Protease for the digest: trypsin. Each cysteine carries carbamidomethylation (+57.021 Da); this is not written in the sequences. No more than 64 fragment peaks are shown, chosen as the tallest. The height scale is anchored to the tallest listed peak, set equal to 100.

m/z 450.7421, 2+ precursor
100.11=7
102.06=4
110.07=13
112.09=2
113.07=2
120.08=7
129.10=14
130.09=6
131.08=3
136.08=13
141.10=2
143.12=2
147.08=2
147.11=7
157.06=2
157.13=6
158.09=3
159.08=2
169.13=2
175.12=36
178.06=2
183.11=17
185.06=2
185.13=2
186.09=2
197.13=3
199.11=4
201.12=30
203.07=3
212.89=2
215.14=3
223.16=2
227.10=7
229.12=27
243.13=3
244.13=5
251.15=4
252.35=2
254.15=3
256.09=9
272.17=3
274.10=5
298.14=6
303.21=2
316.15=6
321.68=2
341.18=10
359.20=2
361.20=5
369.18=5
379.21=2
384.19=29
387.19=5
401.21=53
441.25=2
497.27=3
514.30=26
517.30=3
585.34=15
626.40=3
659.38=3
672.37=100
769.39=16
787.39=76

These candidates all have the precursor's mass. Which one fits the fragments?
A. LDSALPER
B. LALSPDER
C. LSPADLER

A, that is, LDSALPER.

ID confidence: almost certain, 99%
What each peak is: 175.12 [y1] | 401.21 [y3] | 514.30 [y4] | 585.34 [y5] | 672.37 [y6] | 787.39 [y7] | 229.12 [b2] | 316.15 [b3] | 387.19 [b4] | 158.09 [y1-NH3] | 384.19 [y3-NH3] | 497.27 [y4-NH3] | 769.39 [y7-H2O] | 298.14 [b3-H2O] | 369.18 [b4-H2O] | 201.12 [a2] | 359.20 [a4] | 131.08 [internal SA-CO] | 157.13 [internal AL-CO] | 159.08 [internal SA] | 185.06 [internal DS-H2O] | 185.13 [internal AL] | 199.11 [internal PE-CO] | 203.07 [internal DS] | 227.10 [internal PE] | 256.09 [internal DSA-H2O] | 274.10 [internal DSA] | 102.06 [imm E] | 112.09 [imm R-NH3]